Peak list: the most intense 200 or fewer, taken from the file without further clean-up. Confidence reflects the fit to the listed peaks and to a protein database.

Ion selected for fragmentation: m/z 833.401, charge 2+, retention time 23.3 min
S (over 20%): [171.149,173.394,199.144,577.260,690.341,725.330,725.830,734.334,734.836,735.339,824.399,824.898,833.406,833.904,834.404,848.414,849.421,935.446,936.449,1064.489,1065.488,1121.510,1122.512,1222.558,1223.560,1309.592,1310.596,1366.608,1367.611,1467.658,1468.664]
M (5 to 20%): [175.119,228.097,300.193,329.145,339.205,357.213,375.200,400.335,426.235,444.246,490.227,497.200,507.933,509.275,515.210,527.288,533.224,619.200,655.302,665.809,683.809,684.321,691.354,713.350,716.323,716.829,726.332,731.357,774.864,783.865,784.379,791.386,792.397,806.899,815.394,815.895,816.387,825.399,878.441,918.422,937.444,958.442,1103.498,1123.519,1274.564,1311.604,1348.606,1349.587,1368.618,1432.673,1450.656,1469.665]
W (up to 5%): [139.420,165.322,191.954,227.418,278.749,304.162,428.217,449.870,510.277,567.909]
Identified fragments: 734.334 [y15++] | 1121.510 [y11+] | 935.446 [y9+] | 734.836 [y15++ iso1] | 1222.558 [y12+] | 1467.658 [y15+] | 1122.512 [y11+ iso1] | 1468.664 [y15+ iso1] | 848.414 [y8+] | 1366.608 [y14+] | 936.449 [y9+ iso1] | 1223.560 [y12+ iso1] | 824.399 [parent-H2O++] | 1367.611 [y14+ iso1] | 577.260 [y5+] | 833.904 [parent++ iso1] | 171.149 [a2+] | 824.898 [parent-H2O++ iso1] | 1064.489 [y10+] | 199.144 [b2+] | 725.830 [y15-H2O++ iso1] | 735.339 [y15++ iso2] | 833.406 [parent++] | 1310.596 [y13+ iso1] | 1309.592 [y13+] | 849.421 [y8+ iso1] | 690.341 [y6+] | 725.330 [y15-H2O++] | 1065.488 [y10+ iso1] | 834.404 [parent++ iso2] | 1469.665 [y15+ iso2] | 791.386 [y7+] | 300.193 [b3+] | 1123.519 [y11+ iso2] | 375.200 [y3+] | 731.357 [b8+] | 825.399 [parent-H2O++ iso2] | 490.227 [y4+] | 527.288 [b6-H2O+] | 683.809 [y14++] | 1368.618 [y14+ iso2] | 444.246 [b5+] | 774.864 [y16-H2O++] | 175.119 [y1+] | 426.235 [b5-H2O+] | 783.865 [y16++] | 655.302 [y13++] | 726.332 [y15-H2O++ iso2] | 1349.587 [y14-NH3+] | 1311.604 [y13+ iso2] | 339.205 [b4-H2O+] | 357.213 [b4+] | 1348.606 [y14-H2O+] | 713.350 [b8-H2O+] | 1103.498 [y11-H2O+] | 958.442 [b11-H2O+] | 918.422 [y9-NH3+] | 304.162 [y2+]
Possible identities:
1) VVTGSTGESGTLSDAER (confidence 99%)
Modifications: none; Chemical formula: C66H112N20O30; Monoisotopic mass: 1664.7853 Da; Intensity explained: 85%; Bonds covered: 16 of 16; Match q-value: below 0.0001; Protein: 4-hydroxy-tetrahydrodipicolinate synthase (dapA1, A0A0D8FWS0); Observed mass: 1664.787 Da

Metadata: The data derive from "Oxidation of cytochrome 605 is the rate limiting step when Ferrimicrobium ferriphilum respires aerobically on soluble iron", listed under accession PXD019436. Organism(s): Ferrimicrobium acidiphilum DSM 19497. The sample: run type: fraction series; strain: DSM 19497; material: cells; fraction: basic reverse phase fraction 03. Digested with trypsin. Peptides were fragmented with HCD and the spectra were recorded on Orbitrap Fusion.